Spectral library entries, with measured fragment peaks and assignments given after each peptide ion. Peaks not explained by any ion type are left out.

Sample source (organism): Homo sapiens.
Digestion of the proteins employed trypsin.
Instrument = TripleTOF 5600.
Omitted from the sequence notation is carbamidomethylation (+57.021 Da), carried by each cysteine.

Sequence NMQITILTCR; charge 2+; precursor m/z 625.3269
• 86.096:35 "Imm-L/I"
• 104.051:13 "Imm-M"
• 175.117:16 "y1"
• 218.094:20 "a2"
• 246.093:20 "b2"
• 374.149:53 "b3"
• 436.202:26 "y3"
• 549.279:55 "y4"
• 662.375:45 "y5"
• 763.419:100 "y6"
• 876.510:61 "y7"
• 987.529:18 "y8-NH3"
• 1004.577:56 "y8"
P(correct): 99%

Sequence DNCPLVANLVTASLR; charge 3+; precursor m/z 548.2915
• 86.095:26 "Imm-L/I"
• 327.203:14 "internal NLV"
• 375.237:16 "y3"
• 390.105:16 "b3"
• 446.279:32 "y4"
• 600.240:25 "b5"
• 646.394:100 "y6"
• 682.295:23 "b6-NH3"
• 867.369:18 "b8-NH3"
• 884.388:37 "b8"
• 944.569:32 "y9"
• 980.458:17 "b9-NH3"
P(correct): 99%

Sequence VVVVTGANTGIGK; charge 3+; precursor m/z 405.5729
• 86.095:100 "Imm-L/I"
• 130.085:22 "y1-NH3"
• 147.112:34 "y1"
• 171.146:58 "a2"
• 199.144:58 "b2"
• 204.132:28 "y2"
• 298.214:28 "b3"
• 374.243:28 "y4"
• 475.293:25 "y5"
• 549.306:29 "y12-H2O^2"
• 558.318:32 "y12^2"
• 700.358:22 "y8-NH3"
• 818.421:22 "y9"
P(correct): 99%

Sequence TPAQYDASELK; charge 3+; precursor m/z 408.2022
• 86.094:32 "Imm-L/I"
• 129.101:16 "y1-H2O"
• 130.087:10 "y1-NH3"
• 136.074:100 "Imm-Y"
• 260.196:24 "y2"
• 270.143:14 "b3"
• 371.232:15 "y3-H2O"
• 398.205:38 "b4"
• 476.275:49 "y4"
• 529.300:10 "y5-H2O"
• 547.313:56 "y5"
• 561.268:25 "b5"
• 644.323:10 "y6-H2O"
• 662.338:22 "y6"
• 676.289:18 "b6"
P(correct): 99%

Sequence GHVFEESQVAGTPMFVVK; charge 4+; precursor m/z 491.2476
• 84.045:15 "Imm-E-H2O"
• 102.055:28 "Imm-E"
• 120.078:35 "Imm-F"
• 129.101:18 "y1-H2O"
• 147.110:16 "y1"
• 195.087:38 "b2"
• 219.149:18 "internal VF-CO"
• 246.184:38 "y2"
• 247.143:26 "internal VF"
• 276.147:17 "b3-H2O"
• 294.152:51 "b3"
• 345.253:31 "y3"
• 360.707:51 "y6^2"
• 448.695:18 "b8-H2O^2"
• 570.272:62 "b5"
• 623.343:31 "y12-H2O^2"
• 623.368:18 "y5"
• 699.298:22 "b6"
• 720.405:100 "y6"
• 768.343:14 "b7-H2O"
• 786.346:29 "b7"
• 878.475:24 "y8"
• 897.391:14 "b8-NH3"
• 914.392:35 "b8"
• 949.508:16 "y9"
P(correct): 99%

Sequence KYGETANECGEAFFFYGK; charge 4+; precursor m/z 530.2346
• 84.046:14 "Imm-E-H2O"
• 102.057:8 "Imm-E"
• 120.082:100 "Imm-F"
• 136.077:9 "Imm-Y"
• 147.115:8 "y1"
• 204.134:26 "y2"
• 347.104:10 "internal ECG"
• 367.202:26 "y3"
• 514.273:25 "y4"
• 561.268:7 "b5-H2O"
• 661.333:37 "y5"
• 764.357:13 "b7"
• 808.405:19 "y6"
• 1053.431:8 "b9"
• 1239.501:7 "b11"
• 1310.539:9 "b12"
P(correct): 99%